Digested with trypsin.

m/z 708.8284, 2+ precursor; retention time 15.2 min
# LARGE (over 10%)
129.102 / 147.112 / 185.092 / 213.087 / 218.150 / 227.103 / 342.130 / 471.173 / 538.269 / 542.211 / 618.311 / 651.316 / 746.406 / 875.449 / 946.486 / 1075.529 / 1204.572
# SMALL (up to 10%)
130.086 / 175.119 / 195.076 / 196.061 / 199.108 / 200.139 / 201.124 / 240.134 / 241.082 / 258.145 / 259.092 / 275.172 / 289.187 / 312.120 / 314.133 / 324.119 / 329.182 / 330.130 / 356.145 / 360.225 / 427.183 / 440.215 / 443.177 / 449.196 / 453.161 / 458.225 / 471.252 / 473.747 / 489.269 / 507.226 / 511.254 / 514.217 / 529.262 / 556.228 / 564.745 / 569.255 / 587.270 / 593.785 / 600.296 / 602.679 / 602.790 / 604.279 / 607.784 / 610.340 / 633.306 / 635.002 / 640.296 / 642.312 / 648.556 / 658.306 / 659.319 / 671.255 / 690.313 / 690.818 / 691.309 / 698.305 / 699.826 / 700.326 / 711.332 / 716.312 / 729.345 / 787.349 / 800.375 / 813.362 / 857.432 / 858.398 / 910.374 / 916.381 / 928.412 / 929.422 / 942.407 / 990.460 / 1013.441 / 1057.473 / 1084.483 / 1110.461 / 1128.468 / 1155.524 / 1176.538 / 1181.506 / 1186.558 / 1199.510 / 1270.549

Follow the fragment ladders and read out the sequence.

Given a precursor m/z of 708.8284 and a charge of 2+, the neutral mass equals 1415.642 Da.

y ions in order from the C-terminus, measured from water plus a proton (19.018):
y1 147.112: +128.094 = K
y2 218.150: +71.038 = A
y3 289.187: +71.037 = A
y4 360.225: +71.038 = A
y5 489.269: +129.044 = E
y6 618.311: +129.042 = E
y7 746.406: +128.095 = K
y8 875.449: +129.043 = E
y9 946.486: +71.037 = A
y10 1075.529: +129.043 = E
y11 1204.572: +129.043 = E
Last y -> MH+ (whole peptide): 212.08 = a mass that would fit D + P

b ladder from the N-terminus, baseline proton = 1.007:
b2 213.087: +212.080 = a mass that would fit D + P
b3 342.130: +129.043 = E
b4 471.173: +129.043 = E
b5 542.211: +71.038 = A
b6 671.255: +129.044 = E
b 1128.468: +457.213 = a stretch that the mass alone does not identify
b 1199.510: +71.042 = A
b 1270.549: +71.039 = A
(MH+ - H2O) less the final b ion: 128.09 = K

Reading, N- to C-terminus: <212.080>EEAEKEEAAAK (unresolved stretches are given as masses).

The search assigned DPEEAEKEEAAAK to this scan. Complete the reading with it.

DP weighs 212.080, for the gap of 212.080.
The peptide's calculated mass is 1415.642 Da.

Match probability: 99%
Ions assigned:
y1: 147.112
y2: 218.150
y3: 289.187
y4: 360.225
y5: 489.269
y6: 618.311
y7: 746.406
y8: 875.449
y9: 946.486
y9++: 473.747
y10: 1075.529
y10++: 538.269
y11: 1204.572
y11++: 602.790
y12++: 651.316
b2: 213.087
b3: 342.130
b4: 471.173
b5: 542.211
b6: 671.255
b10: 1128.468
b10++: 564.745
b11: 1199.510
b12: 1270.549
y1-H2O: 129.102
y1-NH3: 130.086
y2-H2O: 200.139
y2-NH3: 201.124
y6-H2O: 600.296
y8-H2O: 857.432
y10-H2O++: 529.262
y11-H2O: 1186.558
y11-H2O++: 593.785
y12-H2O++: 642.312
b2-H2O: 195.076
b3-H2O: 324.119
b4-H2O: 453.161
b8-H2O: 910.374
b10-H2O: 1110.461
b10-NH3++: 556.228
b11-H2O: 1181.506
a2: 185.092
a3: 314.133
a4: 443.177
a5: 514.217
precursor-H2O++: 699.826
internal PE-CO: 199.108
internal PE: 227.103
internal EK-H2O: 240.134
internal EE-H2O: 241.082
internal EK: 258.145
internal EE: 259.092
internal EEA-H2O: 312.120
internal AEK: 329.182
internal EEA: 330.130
internal PEE: 356.145
internal PEEA: 427.183
internal EAEK: 458.225
precursor-H2O++ isotope: 700.326